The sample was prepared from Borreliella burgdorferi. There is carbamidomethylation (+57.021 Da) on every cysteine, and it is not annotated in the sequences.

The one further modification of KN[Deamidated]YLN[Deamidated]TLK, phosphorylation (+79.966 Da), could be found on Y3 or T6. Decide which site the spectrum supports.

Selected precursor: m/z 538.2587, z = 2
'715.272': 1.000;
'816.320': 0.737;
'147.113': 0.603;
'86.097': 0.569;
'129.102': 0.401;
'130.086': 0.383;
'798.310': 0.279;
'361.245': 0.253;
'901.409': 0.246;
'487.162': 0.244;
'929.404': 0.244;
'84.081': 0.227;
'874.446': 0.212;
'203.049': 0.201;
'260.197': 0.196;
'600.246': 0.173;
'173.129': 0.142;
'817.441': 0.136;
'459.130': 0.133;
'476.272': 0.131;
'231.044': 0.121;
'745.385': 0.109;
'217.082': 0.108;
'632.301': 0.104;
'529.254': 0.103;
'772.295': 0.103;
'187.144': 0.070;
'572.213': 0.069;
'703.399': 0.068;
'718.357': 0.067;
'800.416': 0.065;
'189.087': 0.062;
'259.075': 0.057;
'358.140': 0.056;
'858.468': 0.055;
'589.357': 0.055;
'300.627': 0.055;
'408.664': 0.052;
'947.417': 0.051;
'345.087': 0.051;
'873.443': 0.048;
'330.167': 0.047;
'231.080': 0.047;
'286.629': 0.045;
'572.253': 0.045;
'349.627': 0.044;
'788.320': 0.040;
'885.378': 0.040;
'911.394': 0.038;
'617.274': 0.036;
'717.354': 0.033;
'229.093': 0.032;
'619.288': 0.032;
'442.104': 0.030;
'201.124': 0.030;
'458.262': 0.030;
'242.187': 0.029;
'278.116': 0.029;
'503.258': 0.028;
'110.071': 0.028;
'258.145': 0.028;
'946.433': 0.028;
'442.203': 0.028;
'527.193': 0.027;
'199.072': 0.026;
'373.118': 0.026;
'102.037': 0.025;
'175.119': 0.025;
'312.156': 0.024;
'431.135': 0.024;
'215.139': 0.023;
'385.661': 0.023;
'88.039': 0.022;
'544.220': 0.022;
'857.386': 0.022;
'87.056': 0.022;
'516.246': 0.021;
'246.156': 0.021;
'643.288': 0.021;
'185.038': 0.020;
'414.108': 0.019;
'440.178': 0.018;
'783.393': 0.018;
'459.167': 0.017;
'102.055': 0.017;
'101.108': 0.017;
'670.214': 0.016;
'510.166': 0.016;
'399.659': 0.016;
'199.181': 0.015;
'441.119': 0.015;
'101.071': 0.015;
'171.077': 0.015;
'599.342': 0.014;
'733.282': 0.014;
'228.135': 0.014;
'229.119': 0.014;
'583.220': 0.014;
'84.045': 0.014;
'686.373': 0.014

With the modification on Y3 there is a fit to y3 at 361.245, b3 at 487.162 and b5 at 715.272; with it on T6 there is not. site: Y3 | peptide: KN[Deamidated]Y[Phospho]LN[Deamidated]TLK.

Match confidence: near certain
Ions assigned: 84.081 = immonium K-NH3; 86.097 = immonium L/I; 101.108 = a1; 129.102 = y1-H2O; 130.086 = y1-NH3; 147.113 = y1; 187.144 = int(TL-CO); 189.087 = int(N[Deamidated]T-CO); 199.072 = int(N[Deamidated]T-H2O); 201.124 = int(LN[Deamidated]-CO); 215.139 = int(TL); 217.082 = int(N[Deamidated]T); 229.119 = int(LN[Deamidated]); 242.187 = y2-H2O; 260.197 = y2; 300.627 = b4++; 312.156 = int(LN[Deamidated]T-H2O); 330.167 = int(LN[Deamidated]T); 349.627 = b5-NH3++; 358.140 = b5++; 361.245 = y3; 399.659 = b6-H2O++; 408.664 = b6++; 458.262 = y4-H2O; 459.167 = a3; 476.272 = y4; 487.162 = b3; 529.254 = p-H2O++; 572.253 = a4; 583.220 = b4-NH3; 589.357 = y5; 600.246 = b4; 715.272 = b5; 788.320 = a6; 798.310 = b6-H2O; 816.320 = b6; 901.409 = a7; 911.394 = b7-H2O; 929.404 = b7; 947.417 = y7